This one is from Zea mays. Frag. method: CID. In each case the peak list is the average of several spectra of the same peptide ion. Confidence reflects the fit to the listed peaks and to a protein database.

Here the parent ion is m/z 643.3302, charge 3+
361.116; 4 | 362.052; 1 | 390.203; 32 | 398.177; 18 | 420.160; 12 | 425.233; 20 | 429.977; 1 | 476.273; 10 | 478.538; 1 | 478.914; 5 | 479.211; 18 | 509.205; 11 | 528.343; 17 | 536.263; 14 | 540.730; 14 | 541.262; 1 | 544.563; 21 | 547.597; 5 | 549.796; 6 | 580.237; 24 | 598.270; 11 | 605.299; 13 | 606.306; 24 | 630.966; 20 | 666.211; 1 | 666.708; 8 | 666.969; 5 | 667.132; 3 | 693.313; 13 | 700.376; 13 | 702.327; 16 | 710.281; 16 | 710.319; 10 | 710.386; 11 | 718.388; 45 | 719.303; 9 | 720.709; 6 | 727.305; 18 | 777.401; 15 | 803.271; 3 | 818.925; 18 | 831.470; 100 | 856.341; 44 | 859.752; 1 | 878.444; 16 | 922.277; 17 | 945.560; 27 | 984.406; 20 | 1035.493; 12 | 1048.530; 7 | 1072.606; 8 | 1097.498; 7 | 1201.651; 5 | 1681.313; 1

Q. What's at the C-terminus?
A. K (lysine).

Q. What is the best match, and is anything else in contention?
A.
1. ENHQAFEQLLIESLEK	0.98

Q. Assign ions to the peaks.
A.
420.16	b7-NH3++
476.27	y4+
509.21	b4+
540.73	b9-NH3++
580.24	b5+
605.30	y5+
700.38	y6-H2O+
710.28	b6-NH3+
710.39	y12++
718.39	y6+
727.31	b6+
831.47	y7+
856.34	b7+
984.41	b8+
1072.61	y9+
1097.50	b9+
1201.65	y10+

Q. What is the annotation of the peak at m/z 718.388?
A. m/z 718.388: y6+, the last 6 residues (IESLEK), charge 1+.

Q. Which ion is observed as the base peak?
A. The peak at m/z 831.470 belongs to y7+, i.e. the last 7 residues (LIESLEK), charge 1+.

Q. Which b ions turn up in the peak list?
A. b4, b5, b6, b7, b8 and b9.